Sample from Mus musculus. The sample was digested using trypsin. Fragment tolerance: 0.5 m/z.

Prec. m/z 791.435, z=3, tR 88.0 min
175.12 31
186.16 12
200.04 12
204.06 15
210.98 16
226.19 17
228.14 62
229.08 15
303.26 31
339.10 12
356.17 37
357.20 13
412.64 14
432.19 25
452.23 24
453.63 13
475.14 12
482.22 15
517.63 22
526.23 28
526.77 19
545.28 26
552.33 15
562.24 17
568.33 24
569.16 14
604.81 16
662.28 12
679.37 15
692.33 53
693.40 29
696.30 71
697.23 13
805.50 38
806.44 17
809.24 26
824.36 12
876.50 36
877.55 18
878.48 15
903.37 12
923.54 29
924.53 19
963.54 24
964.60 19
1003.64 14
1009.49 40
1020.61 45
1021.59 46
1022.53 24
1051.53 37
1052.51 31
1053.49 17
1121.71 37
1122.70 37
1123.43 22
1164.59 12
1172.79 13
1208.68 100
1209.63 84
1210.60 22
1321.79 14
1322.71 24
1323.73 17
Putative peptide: LNQPKDQVQISTGSALFIEKR
How sure: 99%
Modifications: none
Theoretical neutral mass: 2371.2860 Da
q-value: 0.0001
Protein's organism: Mus musculus
Peaks accounted for:
- y1, 175.12
- a2, 200.04
- b2, 228.14
- y2, 303.26
- b3, 356.17
- b3 isotope, 357.20
- b7++, 412.64
- y3, 432.19
- b9++, 526.23
- y4, 545.28
- y10-H2O++, 552.33
- y11++, 604.81
- b6-NH3, 679.37
- y5, 692.33
- y5 isotope, 693.40
- b6, 696.30
- b6 isotope, 697.23
- y6, 805.50
- b7, 824.36
- y7, 876.50
- y7 isotope, 877.55
- b8, 923.54
- b8 isotope, 924.53
- y8, 963.54
- y8 isotope, 964.60
- y18++, 1009.49
- y9, 1020.61
- b9, 1051.53
- b9 isotope, 1052.51
- y10, 1121.71
- b10, 1164.59
- y11, 1208.68
- y11 isotope, 1209.63
- y12, 1321.79